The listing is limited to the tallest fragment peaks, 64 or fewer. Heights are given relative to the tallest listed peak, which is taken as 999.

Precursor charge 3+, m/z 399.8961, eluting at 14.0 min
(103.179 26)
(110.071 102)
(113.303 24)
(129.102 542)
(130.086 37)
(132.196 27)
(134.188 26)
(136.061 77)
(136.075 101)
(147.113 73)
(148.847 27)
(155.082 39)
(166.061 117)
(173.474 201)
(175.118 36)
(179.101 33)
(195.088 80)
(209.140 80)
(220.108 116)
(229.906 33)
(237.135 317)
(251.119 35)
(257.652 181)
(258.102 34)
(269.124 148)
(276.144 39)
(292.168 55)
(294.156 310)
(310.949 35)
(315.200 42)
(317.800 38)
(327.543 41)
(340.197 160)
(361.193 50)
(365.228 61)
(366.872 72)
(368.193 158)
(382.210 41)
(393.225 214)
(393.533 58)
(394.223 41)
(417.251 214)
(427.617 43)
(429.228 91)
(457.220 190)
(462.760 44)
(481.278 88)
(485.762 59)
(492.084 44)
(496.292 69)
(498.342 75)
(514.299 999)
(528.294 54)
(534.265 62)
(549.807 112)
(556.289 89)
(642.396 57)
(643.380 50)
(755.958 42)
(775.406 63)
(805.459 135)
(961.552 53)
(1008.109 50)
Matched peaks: 147.113 [y1 +K], 417.251 [y4 +GNV], 514.299 [y5 +P], 257.652 [y5^2], 642.396 [y6 +K], 805.459 [y7 +Y], 961.552 [y9 +GV], 481.278 [y9^2], 549.807 [y10^2 +H], 366.872 [y10^3], 237.135 [b2 +VH], 294.156 [b3 +G], 393.225 [b4 +V], 556.289 [b5 +Y], 129.102 [y1-18], 130.086 [y1-17], 276.144 [b3-18], 209.140 [a2], 365.228 [a4], 528.294 [a5], 394.223 [precursor-17^3], 155.082 [internal PG], 195.088 [internal HG], 269.124 [internal PGN], 292.168 [internal YK], 368.193 [internal PGNV], 457.220 [internal HGVY], 110.071 [immonium H], 136.075 [immonium Y]
Putative peptide: VHGVYKPGNVK, 99%
Modifications: none | Formula: C55H88N16O14 | Calculated mass: 1196.6666 Da | Error: -0.1 ppm | Bond coverage: 8 of 10 | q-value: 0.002 | Observed mass: 1196.666 Da | Peptide ends: one end was not made by the enzyme | Residues whose order the peaks leave open: G8-V10

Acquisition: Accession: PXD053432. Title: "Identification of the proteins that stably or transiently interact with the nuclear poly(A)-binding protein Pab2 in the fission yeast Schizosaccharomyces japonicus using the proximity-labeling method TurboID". Derived from Schizosaccharomyces japonicus. The study asks which proteins stably or transiently associate with the nuclear poly(A)-binding protein Pab2 in fission yeast Schizosaccharomyces japonicus, as part of work on Pab2's role in centromeric heterochromatin. Biotinylated proteins from a strain expressing Pab2-TurboID were compared with those from the untagged parental strain. Sample conditions: material: vegetative cells; genotype: parental strain (untagged); treatment: no bait (parental control); extract: streptavidin enrichment of biotinylated proteins. Enzyme: trypsin. Instrument used: Orbitrap Fusion. Fragmentation used: HCD.